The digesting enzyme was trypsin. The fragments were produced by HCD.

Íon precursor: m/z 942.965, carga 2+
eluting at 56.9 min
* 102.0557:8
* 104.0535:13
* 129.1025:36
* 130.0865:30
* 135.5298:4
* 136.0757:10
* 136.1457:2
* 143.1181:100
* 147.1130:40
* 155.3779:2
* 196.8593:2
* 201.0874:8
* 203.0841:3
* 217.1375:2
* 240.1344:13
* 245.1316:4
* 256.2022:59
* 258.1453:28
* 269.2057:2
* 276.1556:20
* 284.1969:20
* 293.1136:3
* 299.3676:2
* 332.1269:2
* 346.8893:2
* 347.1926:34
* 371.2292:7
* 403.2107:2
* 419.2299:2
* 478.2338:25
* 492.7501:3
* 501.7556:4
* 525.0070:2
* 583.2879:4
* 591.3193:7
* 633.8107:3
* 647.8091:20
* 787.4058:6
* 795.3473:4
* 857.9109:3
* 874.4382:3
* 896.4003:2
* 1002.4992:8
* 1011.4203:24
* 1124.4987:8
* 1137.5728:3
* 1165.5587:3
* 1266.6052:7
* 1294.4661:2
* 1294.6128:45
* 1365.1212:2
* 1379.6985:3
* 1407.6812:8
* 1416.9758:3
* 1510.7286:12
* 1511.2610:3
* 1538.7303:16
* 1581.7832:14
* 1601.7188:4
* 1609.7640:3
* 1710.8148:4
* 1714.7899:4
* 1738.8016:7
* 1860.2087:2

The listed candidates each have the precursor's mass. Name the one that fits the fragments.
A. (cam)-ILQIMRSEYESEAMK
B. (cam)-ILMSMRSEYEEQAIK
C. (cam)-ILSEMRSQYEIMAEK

C, (cam)-ILSEMRSQYEIMAEK. Series b and y, matched ions: 8 for A, 6 for B and 22 for C.

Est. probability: 90%
Explained peaks: 102.0557 immonium E; 104.0535 immonium M; 129.1025 y1-H2O; 130.0865 y1-NH3; 136.0757 immonium Y; 143.1181 a1; 147.1130 y1; 201.0874 internal-AE; 203.0841 internal-MA; 217.1375 internal-IM-CO; 245.1316 internal-IM; 256.2022 a2; 258.1453 y2-H2O; 276.1556 y2; 284.1969 b2; 293.1136 internal-YE; 332.1269 internal-MAE; 347.1926 y3; 371.2292 b3; 478.2338 y4; 492.7501 b8-H2O^2; 501.7556 b8^2; 583.2879 b9^2; 591.3193 y5; 647.8091 b10^2; 787.4058 b6; 857.9109 y14^2; 874.4382 b7; 1002.4992 b8; 1137.5728 a9; 1165.5587 b9; 1294.6128 b10; 1379.6985 a11; 1407.6812 b11; 1538.7303 b12; 1581.7832 a13; 1601.7188 y13; 1609.7640 b13; 1710.8148 a14; 1714.7899 y14; 1738.8016 b14